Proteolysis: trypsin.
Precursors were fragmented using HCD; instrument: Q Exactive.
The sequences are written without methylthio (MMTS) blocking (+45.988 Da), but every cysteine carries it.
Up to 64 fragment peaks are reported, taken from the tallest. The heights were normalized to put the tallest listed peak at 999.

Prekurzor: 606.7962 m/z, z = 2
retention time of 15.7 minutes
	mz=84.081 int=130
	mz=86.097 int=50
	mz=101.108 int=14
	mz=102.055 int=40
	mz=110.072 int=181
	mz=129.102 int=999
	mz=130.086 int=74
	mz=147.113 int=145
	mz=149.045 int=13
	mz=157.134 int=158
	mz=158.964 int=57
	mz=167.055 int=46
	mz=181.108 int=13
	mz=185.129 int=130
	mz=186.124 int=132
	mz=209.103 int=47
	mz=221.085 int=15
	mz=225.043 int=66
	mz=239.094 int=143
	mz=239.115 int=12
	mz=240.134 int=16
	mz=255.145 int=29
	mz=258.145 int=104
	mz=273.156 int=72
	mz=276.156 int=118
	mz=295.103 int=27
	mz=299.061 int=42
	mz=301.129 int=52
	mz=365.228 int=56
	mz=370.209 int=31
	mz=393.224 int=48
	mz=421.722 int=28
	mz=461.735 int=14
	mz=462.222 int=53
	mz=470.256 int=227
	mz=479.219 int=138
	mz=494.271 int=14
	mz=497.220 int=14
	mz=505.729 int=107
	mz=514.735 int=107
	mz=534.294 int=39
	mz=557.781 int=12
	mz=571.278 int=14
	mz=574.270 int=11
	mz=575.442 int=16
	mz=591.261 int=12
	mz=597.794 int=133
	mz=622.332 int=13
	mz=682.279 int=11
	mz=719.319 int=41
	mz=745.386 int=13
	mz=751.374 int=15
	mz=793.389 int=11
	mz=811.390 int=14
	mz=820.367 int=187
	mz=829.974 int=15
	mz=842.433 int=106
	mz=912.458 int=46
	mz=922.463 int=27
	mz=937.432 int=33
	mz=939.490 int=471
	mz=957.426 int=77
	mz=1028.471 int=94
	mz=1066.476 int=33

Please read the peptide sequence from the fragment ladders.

In neutral form, the 2+ precursor at m/z 606.7962 has a mass of 1211.578 Da.

y series, read from the C-terminus, beginning at water plus a proton (19.018):
y1 147.113: +128.095 = K
y2 276.156: +129.043 = E
y? 462.222: +186.066 = a mass that would fit W, or A + D, or E + G
y? 591.261: +129.039 = E
y? 719.319: +128.058 = Q
y? 820.367: +101.048 = T
y? 957.426: +137.059 = H
y? 1028.471: +71.045 = A
The last y ion falls 184.11 short of MH+, which corresponds to a mass that would fit A + L/I

The b ions, taken from the N-terminus, build up from a proton (1.007):
b2 185.129: +184.122 = a mass that would fit A + L/I
b4 393.224: +208.095 = a mass that would fit A + H
b5 494.271: +101.047 = T
b6 622.332: +128.061 = Q
b7 751.374: +129.042 = E
b9 937.432: +186.058 = a mass that would fit A + D, or E + G
b10 1066.476: +129.044 = E
Difference between MH+ less water and the last b ion: 128.10 = K

What the steps support is {184.122}AHTQE{186.058}EK; they leave the rest open.

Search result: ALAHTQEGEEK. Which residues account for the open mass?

The gap of 184.122 is AL, calculated 184.121.
The gap of 186.058 is GE, calculated 186.064.
Total: 1211.578 Da calculated, 1211.578 Da from the precursor.

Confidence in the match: 99%
Fragment ions:
* 84.081 = imm(K-17)
* 86.097 = imm(L/I)
* 101.108 = imm(K)
* 102.055 = imm(E)
* 110.072 = imm(H)
* 129.102 = y1-18
* 130.086 = y1-17
* 147.113 = y1
* 157.134 = a2
* 185.129 = b2
* 258.145 = y2-18
* 276.156 = y2
* 365.228 = a4
* 393.224 = b4
* 462.222 = y4
* 479.219 = y8^2+
* 494.271 = b5
* 505.729 = y9-18^2+
* 514.735 = y9^2+
* 571.278 = y10^2+
* 591.261 = y5
* 597.794 = parent-18^2+
* 622.332 = b6
* 719.319 = y6
* 751.374 = b7
* 820.367 = y7
* 937.432 = b9
* 957.426 = y8
* 1028.471 = y9
* 1066.476 = b10